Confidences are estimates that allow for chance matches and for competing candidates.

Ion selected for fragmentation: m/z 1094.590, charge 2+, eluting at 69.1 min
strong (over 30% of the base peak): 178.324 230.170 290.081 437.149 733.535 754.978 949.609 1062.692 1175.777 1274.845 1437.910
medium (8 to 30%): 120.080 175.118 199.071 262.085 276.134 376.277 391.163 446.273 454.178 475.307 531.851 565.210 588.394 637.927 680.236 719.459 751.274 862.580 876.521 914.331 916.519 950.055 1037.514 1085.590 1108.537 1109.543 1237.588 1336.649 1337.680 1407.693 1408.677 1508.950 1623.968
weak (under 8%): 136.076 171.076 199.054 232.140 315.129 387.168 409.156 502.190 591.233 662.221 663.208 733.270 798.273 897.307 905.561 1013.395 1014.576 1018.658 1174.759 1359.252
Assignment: C[Carbamidomethyl]EFQDAYVLLSEK[TMT6plex]K[TMT6plex]
Match confidence: 0.99
Mods: carbamidomethylation on C1, a TMT 6/10/11-plex tag on K13 and a TMT 6/10/11-plex tag on K14
Backbone bonds with an ion: 13 of 13
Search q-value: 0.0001
Protein match: 60 kDa heat shock protein, mitochondrial (HSPD1, P10809)
Protein positions: 237-250
Protein's organism: Homo sapiens
Precursor neutral mass: 2187.165 Da
Residues the ladder does not order: none
Assigned peaks: 1175.777 [y6], 949.609 [y4], 1062.692 [y5], 290.081 [b2], 1274.845 [y7], 754.978 [y9^2+], 230.170 [cleaved tag], 437.149 [b3], 733.535 [y2], 1437.910 [y8], 950.055 [y12^2+], 376.277 [y1], 262.085 [a2], 862.580 [y3], 1508.950 [y9], 1623.968 [y10], 391.163 [internal-FQD], 719.459 [y8^2+], 876.521 [y11^2+], 680.236 [b5], 751.274 [b6], 120.080 [Imm-F], 1085.590 [p-H2O^2+], 637.927 [y7^2+], 565.210 [b4], 276.134 [internal-FQ], 914.331 [b7], 136.076 [Imm-Y], 662.221 [b5-H2O], 409.156 [a3], 315.129 [internal-QDA], 1014.576 [y13^2+], 663.208 [b5-NH3], 897.307 [b7-NH3]

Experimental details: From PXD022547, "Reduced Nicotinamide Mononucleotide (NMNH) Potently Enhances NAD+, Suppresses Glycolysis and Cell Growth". The material is from Homo sapiens. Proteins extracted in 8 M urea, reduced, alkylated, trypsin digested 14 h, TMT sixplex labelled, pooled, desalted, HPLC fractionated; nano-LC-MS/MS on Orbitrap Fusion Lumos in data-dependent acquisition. The sample: material: cultured cells. Enzyme: trypsin. The mass spectrometer used was Orbitrap Fusion Lumos, with HCD as the fragmentation method.